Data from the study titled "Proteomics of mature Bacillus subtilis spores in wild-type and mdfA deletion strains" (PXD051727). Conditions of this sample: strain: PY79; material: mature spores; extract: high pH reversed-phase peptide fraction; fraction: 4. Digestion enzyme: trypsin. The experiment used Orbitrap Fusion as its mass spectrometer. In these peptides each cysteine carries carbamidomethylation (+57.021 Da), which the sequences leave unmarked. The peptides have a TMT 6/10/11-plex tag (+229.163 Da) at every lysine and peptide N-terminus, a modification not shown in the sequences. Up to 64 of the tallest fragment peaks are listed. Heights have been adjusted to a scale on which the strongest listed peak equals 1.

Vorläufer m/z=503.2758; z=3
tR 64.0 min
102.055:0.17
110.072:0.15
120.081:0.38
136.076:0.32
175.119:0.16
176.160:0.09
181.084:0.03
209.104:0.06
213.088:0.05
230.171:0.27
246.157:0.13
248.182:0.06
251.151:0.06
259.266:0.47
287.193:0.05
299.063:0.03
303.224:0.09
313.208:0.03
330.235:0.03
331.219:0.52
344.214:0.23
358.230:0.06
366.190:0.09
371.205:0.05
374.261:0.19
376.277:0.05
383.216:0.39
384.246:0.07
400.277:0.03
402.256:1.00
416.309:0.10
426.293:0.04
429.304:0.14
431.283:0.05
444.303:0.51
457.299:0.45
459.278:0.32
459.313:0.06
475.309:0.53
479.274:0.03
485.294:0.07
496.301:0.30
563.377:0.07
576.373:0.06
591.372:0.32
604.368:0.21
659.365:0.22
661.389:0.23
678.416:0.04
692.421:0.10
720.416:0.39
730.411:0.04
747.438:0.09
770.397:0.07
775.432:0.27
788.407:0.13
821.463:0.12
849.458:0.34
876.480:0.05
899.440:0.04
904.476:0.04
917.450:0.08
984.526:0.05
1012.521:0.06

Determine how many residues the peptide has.
A total of 10 residues.

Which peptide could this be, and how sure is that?
TIFEEYLHAR
Probability: 0.99
Also possible: none in contention

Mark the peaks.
[(102.055, "imm(E)"), (110.072, "imm(H)"), (120.081, "imm(F)"), (136.076, "imm(Y)"), (175.119, "y1"), (209.104, "HA internal"), (230.171, "cleaved tag"), (246.157, "y2"), (251.151, "LH internal"), (303.224, "a1"), (331.219, "b1"), (366.190, "y3-NH3"), (383.216, "y3"), (416.309, "a2"), (426.293, "b2-H2O"), (444.303, "b2"), (479.274, "y4-NH3"), (496.301, "y4"), (563.377, "a3"), (591.372, "b3"), (659.365, "y5"), (692.421, "a4"), (720.416, "b4"), (770.397, "y6-H2O"), (788.407, "y6"), (821.463, "a5"), (849.458, "b5"), (899.440, "y7-H2O"), (917.450, "y7"), (984.526, "a6"), (1012.521, "b6")]

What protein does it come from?
Inositol-1-monophosphatase (suhB, Q45499), residues 255 to 264.

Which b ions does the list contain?
b1, b2, b3, b4, b5 and b6.

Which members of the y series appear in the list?
y1, y2, y3, y4, y5, y6 and y7.